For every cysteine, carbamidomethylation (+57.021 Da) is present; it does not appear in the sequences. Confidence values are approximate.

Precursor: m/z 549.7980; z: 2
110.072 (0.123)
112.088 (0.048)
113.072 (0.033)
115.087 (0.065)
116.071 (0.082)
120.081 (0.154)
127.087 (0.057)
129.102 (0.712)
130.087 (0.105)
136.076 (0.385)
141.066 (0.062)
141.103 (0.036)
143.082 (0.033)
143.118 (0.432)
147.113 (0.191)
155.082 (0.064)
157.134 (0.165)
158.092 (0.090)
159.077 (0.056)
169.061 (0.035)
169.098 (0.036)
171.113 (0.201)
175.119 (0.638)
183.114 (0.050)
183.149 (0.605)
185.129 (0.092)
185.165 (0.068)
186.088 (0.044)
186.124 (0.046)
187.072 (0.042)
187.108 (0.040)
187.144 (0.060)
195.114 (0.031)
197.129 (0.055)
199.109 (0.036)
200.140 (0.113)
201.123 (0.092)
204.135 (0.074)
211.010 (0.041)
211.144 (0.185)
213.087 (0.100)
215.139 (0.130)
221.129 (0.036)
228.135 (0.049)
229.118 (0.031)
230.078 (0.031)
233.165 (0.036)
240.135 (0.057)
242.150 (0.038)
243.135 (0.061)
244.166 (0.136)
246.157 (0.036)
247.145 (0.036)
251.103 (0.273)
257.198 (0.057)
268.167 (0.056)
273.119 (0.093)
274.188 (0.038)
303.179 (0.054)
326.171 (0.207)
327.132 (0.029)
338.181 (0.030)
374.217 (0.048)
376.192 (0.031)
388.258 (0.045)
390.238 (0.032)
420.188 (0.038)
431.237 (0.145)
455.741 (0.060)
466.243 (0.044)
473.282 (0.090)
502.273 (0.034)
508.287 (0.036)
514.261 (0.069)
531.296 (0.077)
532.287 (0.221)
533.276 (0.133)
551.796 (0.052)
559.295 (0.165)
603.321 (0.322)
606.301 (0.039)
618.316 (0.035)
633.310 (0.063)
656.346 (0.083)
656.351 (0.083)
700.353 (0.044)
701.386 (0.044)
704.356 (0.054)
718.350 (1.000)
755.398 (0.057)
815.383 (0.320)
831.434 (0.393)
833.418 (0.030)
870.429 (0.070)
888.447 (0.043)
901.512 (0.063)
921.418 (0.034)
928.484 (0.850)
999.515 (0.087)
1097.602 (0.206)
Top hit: GLPLDATQGAR, probability 0.99
Formula: C46H79N15O16 | Calculated mass: 1097.5829 Da | Matched intensity: 39% | Source protein: Glycosyltransferase (BRADI_1g23110v3, A0A0Q3NE22) | Protein positions: 297-307
Matched peaks: 112.088 = Imm-R-NH3, 143.118 = a(2), 158.092 = y(1)-NH3, 171.113 = b(2), 175.119 = y(1), 246.157 = y(2), 268.167 = b(3), 303.179 = y(3), 326.171 = internal PLD, 431.237 = y(4), 455.741 = y(9)-H2O++, 532.287 = y(5), 603.321 = y(6), 718.350 = y(7), 831.434 = y(8), 928.484 = y(9)

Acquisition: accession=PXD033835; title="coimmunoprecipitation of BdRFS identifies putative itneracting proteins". The sample was sourced from Brachypodium distachyon. Experimental condition: material: leaf; health: healthy; extract: co-immunoprecipitation eluate, in-gel trypsin digest. The digestion used trypsin. Measurements were performed with Q Exactive HF as the instrument. Fragment peaks have been charge-reduced to 1+ wherever their charge could be determined.